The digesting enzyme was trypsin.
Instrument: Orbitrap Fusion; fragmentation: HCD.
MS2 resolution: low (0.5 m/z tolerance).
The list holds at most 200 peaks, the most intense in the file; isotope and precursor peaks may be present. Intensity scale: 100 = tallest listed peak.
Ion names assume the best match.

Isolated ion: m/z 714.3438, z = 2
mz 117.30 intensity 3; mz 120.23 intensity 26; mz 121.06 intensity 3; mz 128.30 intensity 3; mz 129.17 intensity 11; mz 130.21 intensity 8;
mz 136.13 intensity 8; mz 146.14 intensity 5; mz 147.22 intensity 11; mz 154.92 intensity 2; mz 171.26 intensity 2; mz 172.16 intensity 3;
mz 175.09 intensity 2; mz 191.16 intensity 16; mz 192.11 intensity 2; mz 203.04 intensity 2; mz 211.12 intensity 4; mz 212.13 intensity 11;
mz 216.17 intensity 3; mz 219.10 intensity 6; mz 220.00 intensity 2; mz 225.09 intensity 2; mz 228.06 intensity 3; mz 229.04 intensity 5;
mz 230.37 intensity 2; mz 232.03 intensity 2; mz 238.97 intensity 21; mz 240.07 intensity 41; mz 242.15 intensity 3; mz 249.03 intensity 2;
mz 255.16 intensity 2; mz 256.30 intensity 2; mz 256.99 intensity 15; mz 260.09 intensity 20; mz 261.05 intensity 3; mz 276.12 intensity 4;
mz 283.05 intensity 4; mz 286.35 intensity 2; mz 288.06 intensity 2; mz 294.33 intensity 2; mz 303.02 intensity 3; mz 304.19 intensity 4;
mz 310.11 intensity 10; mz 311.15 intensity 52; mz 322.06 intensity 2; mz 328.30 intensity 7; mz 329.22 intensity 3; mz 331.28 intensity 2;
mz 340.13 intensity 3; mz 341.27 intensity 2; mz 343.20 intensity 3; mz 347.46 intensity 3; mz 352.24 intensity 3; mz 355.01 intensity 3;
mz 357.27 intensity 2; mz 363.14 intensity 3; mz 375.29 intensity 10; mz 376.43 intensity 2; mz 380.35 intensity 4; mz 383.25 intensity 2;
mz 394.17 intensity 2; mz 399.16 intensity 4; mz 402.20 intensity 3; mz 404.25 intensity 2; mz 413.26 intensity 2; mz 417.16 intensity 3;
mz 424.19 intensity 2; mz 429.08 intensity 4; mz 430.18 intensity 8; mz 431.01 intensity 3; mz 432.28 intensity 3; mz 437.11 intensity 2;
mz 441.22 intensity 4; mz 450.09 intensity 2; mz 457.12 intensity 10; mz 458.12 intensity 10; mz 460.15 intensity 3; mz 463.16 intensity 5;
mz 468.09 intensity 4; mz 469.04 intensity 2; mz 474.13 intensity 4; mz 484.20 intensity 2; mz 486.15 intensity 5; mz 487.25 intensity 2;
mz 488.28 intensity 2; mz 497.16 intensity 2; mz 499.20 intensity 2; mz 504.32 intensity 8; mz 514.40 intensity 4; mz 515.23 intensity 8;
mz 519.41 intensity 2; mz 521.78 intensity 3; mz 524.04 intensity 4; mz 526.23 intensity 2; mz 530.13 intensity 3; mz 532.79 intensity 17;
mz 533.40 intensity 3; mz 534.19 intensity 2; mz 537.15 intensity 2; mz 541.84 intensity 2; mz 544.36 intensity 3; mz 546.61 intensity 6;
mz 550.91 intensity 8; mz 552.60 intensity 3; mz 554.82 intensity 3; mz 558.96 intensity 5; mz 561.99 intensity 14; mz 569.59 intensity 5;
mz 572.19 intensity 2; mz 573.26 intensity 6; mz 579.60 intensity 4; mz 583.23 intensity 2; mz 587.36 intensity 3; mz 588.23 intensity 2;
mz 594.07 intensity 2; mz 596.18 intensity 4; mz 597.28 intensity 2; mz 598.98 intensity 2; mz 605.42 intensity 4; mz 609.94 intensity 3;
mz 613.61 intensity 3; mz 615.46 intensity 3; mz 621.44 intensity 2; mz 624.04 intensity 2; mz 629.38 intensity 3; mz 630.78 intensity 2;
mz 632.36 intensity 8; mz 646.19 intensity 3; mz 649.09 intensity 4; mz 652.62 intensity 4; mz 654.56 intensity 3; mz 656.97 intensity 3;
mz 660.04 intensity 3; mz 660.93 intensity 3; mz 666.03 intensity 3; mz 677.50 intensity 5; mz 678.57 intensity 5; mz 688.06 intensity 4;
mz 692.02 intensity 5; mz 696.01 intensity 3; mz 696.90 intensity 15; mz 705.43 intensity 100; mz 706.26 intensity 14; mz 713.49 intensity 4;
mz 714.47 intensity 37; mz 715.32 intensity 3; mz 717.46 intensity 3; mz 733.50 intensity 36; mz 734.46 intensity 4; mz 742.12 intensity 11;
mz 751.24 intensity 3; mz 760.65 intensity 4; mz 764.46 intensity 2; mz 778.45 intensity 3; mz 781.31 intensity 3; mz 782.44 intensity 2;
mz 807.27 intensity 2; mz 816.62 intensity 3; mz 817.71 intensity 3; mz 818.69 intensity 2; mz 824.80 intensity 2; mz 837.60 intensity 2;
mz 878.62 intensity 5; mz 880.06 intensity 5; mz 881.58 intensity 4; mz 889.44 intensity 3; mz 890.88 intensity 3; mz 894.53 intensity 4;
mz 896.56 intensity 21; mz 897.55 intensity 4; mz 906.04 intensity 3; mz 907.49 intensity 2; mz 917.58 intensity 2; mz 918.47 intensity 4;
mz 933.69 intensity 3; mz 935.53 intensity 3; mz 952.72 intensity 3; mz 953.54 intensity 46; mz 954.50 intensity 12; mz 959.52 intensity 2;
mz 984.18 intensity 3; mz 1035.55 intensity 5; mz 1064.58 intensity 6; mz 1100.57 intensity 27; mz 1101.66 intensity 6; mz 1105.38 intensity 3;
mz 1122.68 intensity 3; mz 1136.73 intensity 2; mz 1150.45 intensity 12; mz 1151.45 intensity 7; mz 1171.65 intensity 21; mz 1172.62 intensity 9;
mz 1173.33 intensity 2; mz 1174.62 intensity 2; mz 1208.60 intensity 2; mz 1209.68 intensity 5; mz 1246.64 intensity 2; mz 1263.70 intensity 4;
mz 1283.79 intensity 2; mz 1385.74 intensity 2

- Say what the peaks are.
  m/z 147.22: y1
m/z 260.09: y2
m/z 375.29: y3
m/z 632.36: y5
m/z 733.50: y6
m/z 896.56: y7
m/z 953.54: y8
m/z 1100.57: y9
m/z 550.91: y9++
m/z 1171.65: y10
m/z 328.30: b3
m/z 129.17: y1-H2O
m/z 357.27: y3-H2O
m/z 935.53: y8-H2O
m/z 240.07: b2-NH3
m/z 310.11: b3-H2O
m/z 311.15: b3-NH3
m/z 514.40: b5-H2O
m/z 515.23: b5-NH3
m/z 778.45: b7-H2O
m/z 1035.55: b9-H2O
m/z 1150.45: b10-H2O
m/z 1263.70: b11-H2O
m/z 705.43: precursor-H2O++
m/z 120.23: imm. F
m/z 136.13: imm. Y
m/z 376.43: y3 isotope
m/z 734.46: y6 isotope
m/z 897.55: y7 isotope
m/z 954.50: y8 isotope
m/z 1101.66: y9 isotope
m/z 1172.62: y10 isotope

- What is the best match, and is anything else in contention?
  1) QQAFGYTQEDLK (prob. 99%)

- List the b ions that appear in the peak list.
  b3.

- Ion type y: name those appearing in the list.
  y1, y2, y3, y5, y6, y7, y8, y9 and y10.

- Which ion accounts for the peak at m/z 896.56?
  m/z 896.56 is assigned as y7, that is, the last 7 residues (YTQEDLK), charge 1+.

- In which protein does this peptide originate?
  Glutamate synthase [NADPH] large chain (gltB, A0AAX3WCW4), residues 502 to 513 (other genes whose proteins hold it: 1).